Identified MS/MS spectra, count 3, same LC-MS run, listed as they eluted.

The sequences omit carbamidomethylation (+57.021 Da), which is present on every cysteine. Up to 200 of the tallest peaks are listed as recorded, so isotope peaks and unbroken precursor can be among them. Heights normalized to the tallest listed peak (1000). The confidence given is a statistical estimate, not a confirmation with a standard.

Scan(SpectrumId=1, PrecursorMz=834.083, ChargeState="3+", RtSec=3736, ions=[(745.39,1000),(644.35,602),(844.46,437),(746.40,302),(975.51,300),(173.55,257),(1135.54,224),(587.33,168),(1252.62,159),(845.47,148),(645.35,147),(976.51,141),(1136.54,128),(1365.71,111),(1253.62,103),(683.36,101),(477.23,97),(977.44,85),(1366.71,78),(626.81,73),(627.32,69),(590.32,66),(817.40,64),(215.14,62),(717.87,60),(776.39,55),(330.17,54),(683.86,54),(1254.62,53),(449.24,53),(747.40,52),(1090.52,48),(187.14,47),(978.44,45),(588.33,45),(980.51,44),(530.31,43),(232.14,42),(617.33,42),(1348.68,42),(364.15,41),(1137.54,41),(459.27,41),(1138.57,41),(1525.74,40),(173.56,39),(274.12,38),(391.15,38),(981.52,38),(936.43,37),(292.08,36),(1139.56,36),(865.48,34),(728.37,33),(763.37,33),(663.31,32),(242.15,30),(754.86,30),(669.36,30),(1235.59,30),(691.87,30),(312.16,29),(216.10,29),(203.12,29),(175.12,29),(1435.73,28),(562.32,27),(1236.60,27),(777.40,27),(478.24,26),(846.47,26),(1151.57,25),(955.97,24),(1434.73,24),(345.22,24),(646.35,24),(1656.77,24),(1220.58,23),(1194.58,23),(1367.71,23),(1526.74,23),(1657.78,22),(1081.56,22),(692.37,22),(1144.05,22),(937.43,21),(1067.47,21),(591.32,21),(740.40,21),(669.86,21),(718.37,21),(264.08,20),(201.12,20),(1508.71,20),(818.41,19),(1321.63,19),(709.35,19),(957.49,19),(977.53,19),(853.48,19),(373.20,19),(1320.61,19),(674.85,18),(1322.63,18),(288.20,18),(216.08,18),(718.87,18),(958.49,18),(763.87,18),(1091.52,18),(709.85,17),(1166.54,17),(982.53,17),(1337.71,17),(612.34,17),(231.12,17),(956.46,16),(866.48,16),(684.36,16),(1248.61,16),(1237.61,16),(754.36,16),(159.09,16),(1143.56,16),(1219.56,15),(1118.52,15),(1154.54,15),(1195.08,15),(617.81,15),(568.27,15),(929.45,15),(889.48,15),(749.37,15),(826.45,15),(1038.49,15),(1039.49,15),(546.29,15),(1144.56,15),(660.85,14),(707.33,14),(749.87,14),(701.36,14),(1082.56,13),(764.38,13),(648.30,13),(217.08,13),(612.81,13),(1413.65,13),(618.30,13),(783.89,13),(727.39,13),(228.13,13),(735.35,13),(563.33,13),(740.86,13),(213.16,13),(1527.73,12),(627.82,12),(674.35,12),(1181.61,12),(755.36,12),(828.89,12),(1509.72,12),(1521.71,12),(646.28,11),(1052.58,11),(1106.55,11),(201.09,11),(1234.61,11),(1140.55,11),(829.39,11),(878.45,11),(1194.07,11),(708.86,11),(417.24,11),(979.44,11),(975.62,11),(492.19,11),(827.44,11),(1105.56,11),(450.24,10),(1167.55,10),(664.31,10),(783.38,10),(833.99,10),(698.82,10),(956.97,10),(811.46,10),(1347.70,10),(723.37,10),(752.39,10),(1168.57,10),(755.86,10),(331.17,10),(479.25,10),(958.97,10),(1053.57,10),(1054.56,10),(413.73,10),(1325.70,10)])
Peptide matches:
1. ITDFIKFDTGNLCMVTGGANLGR, probability 0.99
Backbone bonds with an ion: 21 of 22
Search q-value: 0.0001
Interpreted peaks: 175.12 -> y1+, 232.14 -> y2+, 345.22 -> y3+, 459.27 -> y4+, 530.31 -> y5+, 587.33 -> y6+, 644.35 -> y7+, 745.39 -> y8+, 373.20 -> y8++, 844.46 -> y9+, 975.51 -> y10+, 1135.54 -> y11+, 568.27 -> y11++, 1248.61 -> y12+, 955.97 -> y18++, 1143.56 -> y21++, 1194.07 -> y22++, 215.14 -> b2+, 330.17 -> b3+, 477.23 -> b4+, 590.32 -> b5+, 865.48 -> b7+, 980.51 -> b8+, 1081.56 -> b9+, 1138.57 -> b10+, 1252.62 -> b11+, 626.81 -> b11++, 1365.71 -> b12+, 683.36 -> b12++, 1525.74 -> b13+, 763.37 -> b13++, 1656.77 -> b14+, 828.89 -> b14++, 727.39 -> y8-H2O+, 728.37 -> y8-NH3+, 826.45 -> y9-H2O+, 827.44 -> y9-NH3+, 413.73 -> y9-H2O++, 957.49 -> y10-H2O+, 479.25 -> y10-H2O++, 1118.52 -> y11-NH3+, 312.16 -> b3-H2O+, 1234.61 -> b11-H2O+, 1235.59 -> b11-NH3+, 617.81 -> b11-H2O++, 1347.70 -> b12-H2O+, 1348.68 -> b12-NH3+, 674.35 -> b12-H2O++, 674.85 -> b12-NH3++, 1508.71 -> b13-NH3+, 754.36 -> b13-H2O++, 754.86 -> b13-NH3++, 187.14 -> a2+, 449.24 -> a4+, 562.32 -> a5+, 1337.71 -> a12+, 201.12 -> internal VT, 203.12 -> internal MV-CO, 216.10 -> internal TGG, 217.08 -> internal TD, 228.13 -> internal NL, 231.12 -> internal MV, 264.08 -> internal CM-CO, 274.12 -> internal LC, 292.08 -> internal CM, 364.15 -> internal TDF, 391.15 -> internal CMV, 492.19 -> internal CMVT, 331.17 -> b3+ isotope, 450.24 -> a4+ isotope, 478.24 -> b4+ isotope, 563.33 -> a5+ isotope, 588.33 -> y6+ isotope, 591.32 -> b5+ isotope, 627.32 -> b11++ isotope, 627.82 -> b11++ 2nd isotope, 645.35 -> y7+ isotope, 646.35 -> y7+ 2nd isotope, 683.86 -> b12++ isotope, 684.36 -> b12++ 2nd isotope, 746.40 -> y8+ isotope, 747.40 -> y8+ 2nd isotope, 755.36 -> b13-NH3++ isotope, 763.87 -> b13++ isotope, 764.38 -> b13++ 2nd isotope, 829.39 -> b14++ isotope, 845.47 -> y9+ isotope, 846.47 -> y9+ 2nd isotope, 866.48 -> b7+ isotope, 956.46 -> y18++ isotope, 956.97 -> y18++ 2nd isotope, 958.49 -> y10-H2O+ isotope, 976.51 -> y10+ isotope, 981.52 -> b8+ isotope, 982.53 -> b8+ 2nd isotope, 1082.56 -> b9+ isotope, 1136.54 -> y11+ isotope, 1137.54 -> y11+ 2nd isotope, 1144.05 -> y21++ isotope, 1144.56 -> y21++ 2nd isotope, 1194.58 -> y22++ isotope, 1195.08 -> y22++ 2nd isotope, 1236.60 -> b11-NH3+ isotope, 1237.61 -> b11-NH3+ 2nd isotope, 1253.62 -> b11+ isotope, 1254.62 -> b11+ 2nd isotope, 1366.71 -> b12+ isotope, 1367.71 -> b12+ 2nd isotope, 1509.72 -> b13-NH3+ isotope, 1526.74 -> b13+ isotope, 1657.78 -> b14+ isotope

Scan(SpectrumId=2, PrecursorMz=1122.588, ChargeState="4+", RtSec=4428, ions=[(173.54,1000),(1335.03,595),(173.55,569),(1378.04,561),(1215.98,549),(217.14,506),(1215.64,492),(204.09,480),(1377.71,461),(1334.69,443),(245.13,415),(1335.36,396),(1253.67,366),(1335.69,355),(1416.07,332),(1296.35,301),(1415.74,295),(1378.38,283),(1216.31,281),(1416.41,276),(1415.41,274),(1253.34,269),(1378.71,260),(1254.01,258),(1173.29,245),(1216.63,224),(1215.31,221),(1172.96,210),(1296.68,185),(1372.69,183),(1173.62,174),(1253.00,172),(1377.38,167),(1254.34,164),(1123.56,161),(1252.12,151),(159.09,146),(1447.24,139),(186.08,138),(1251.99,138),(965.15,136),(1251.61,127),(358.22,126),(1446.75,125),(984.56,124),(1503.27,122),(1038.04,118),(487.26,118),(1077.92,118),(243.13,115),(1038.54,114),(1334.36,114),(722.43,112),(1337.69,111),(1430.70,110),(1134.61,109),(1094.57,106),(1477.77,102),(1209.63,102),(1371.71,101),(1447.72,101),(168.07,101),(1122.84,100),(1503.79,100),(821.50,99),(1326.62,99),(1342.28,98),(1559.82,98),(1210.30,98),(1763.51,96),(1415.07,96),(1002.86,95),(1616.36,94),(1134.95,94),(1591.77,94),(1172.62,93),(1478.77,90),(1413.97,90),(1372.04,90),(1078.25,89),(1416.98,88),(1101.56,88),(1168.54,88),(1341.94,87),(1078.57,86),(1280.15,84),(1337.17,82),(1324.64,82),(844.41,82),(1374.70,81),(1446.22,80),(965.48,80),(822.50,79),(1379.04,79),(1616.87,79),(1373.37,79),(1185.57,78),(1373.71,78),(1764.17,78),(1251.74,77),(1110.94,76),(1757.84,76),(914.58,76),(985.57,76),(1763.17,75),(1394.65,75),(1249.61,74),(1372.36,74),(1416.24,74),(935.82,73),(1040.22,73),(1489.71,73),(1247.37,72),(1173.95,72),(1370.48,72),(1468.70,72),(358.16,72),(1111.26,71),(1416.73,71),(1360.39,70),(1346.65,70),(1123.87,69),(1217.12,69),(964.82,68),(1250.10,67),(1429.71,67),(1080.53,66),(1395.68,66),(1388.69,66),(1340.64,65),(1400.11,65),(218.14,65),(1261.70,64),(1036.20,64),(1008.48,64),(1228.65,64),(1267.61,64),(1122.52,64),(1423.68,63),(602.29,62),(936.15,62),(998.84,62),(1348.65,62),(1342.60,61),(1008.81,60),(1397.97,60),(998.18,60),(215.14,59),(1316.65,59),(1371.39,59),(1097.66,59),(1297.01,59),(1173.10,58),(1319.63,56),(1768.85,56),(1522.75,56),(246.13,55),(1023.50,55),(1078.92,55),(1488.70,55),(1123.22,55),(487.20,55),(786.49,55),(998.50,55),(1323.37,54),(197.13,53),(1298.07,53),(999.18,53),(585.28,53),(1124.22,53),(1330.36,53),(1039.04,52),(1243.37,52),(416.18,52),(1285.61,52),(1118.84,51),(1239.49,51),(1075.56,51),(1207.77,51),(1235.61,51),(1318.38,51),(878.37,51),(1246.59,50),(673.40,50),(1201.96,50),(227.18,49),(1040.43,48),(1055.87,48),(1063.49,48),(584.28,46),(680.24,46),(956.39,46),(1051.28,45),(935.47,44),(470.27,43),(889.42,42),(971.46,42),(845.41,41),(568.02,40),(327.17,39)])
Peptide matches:
1. MLLEDELQDAVLLLFANKQDLPNAMAISEMTDKLGLQSLR, probability 0.90
Backbone bonds with an ion: 15 of 39
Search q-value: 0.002
Interpreted peaks: 673.40 -> y6+, 786.49 -> y7+, 914.58 -> y8+, 1261.70 -> y11+, 1477.77 -> y13+, 1038.04 -> y19++, 1094.57 -> y20++, 1280.15 -> y23++, 1172.62 -> y32+++, 1215.31 -> y33+++, 1253.00 -> y34+++, 1334.36 -> y36+++, 1377.38 -> y37+++, 1415.07 -> y38+++, 245.13 -> b2+, 358.22 -> b3+, 487.26 -> b4+, 602.29 -> b5+, 844.41 -> b7+, 584.28 -> b5-H2O+, 217.14 -> a2+, 358.16 -> internal LED, 487.20 -> internal LEDE, 218.14 -> a2+ isotope, 246.13 -> b2+ isotope, 845.41 -> b7+ isotope, 1038.54 -> y19++ isotope, 1039.04 -> y19++ 2nd isotope, 1172.96 -> y32+++ isotope, 1173.29 -> y32+++ 2nd isotope, 1173.62 -> y32+++ 3rd isotope, 1215.64 -> y33+++ isotope, 1215.98 -> y33+++ 2nd isotope, 1216.31 -> y33+++ 3rd isotope, 1253.34 -> y34+++ isotope, 1253.67 -> y34+++ 2nd isotope, 1254.01 -> y34+++ 3rd isotope, 1334.69 -> y36+++ isotope, 1335.03 -> y36+++ 2nd isotope, 1335.36 -> y36+++ 3rd isotope, 1377.71 -> y37+++ isotope, 1378.04 -> y37+++ 2nd isotope, 1378.38 -> y37+++ 3rd isotope, 1415.41 -> y38+++ isotope, 1415.74 -> y38+++ 2nd isotope, 1416.07 -> y38+++ 3rd isotope, 1478.77 -> y13+ isotope

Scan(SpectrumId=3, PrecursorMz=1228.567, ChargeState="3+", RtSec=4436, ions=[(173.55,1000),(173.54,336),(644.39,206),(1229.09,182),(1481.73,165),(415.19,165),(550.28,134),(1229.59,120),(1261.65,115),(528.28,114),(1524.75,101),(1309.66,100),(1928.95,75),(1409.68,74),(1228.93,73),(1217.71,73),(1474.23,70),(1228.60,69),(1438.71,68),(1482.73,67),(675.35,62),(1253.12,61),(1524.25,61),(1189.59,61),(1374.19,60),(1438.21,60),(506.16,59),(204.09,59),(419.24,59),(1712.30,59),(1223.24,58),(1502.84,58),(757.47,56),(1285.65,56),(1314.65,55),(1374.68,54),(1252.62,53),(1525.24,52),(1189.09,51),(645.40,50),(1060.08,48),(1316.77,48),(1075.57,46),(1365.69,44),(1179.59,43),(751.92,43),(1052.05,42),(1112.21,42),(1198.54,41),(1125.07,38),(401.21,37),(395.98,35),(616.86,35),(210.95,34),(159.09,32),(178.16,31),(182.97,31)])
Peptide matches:
1. CTEDMTAEELQQFFCQYGEVVDVFIPKPFR, probability 0.90
Backbone bonds with an ion: 10 of 29
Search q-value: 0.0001
Interpreted peaks: 419.24 -> y3+, 644.39 -> y5+, 757.47 -> y6+, 1217.71 -> y10+, 1316.77 -> y11+, 1502.84 -> y13+, 751.92 -> y13++, 1252.62 -> y20++, 1438.21 -> y23++, 1524.25 -> y25++, 506.16 -> b4+, 1179.59 -> y19-H2O++, 645.40 -> y5+ isotope, 1253.12 -> y20++ isotope, 1438.71 -> y23++ isotope, 1524.75 -> y25++ isotope, 1525.24 -> y25++ 2nd isotope

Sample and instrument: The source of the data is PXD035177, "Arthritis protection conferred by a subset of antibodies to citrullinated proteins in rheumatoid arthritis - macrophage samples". Origin (species): Mus musculus. LPS-stimulated macrophage membrane/cytosolic protein extract immunoprecipitated with biotinylated antibodies on streptavidin beads; DTT/iodoacetamide, trypsin digestion, C18 desalting; nanoLC C18 50 cm, 80 min gradient, Orbitrap Fusion Lumos. Recorded for this sample: material: macrophage protein extract; treatment: LPS stimulation overnight; dose: 500 ng/ml LPS; extract: immunoprecipitation with biotinylated monoclonal antibody. Protease: trypsin. These are HCD spectra acquired on Orbitrap Fusion Lumos.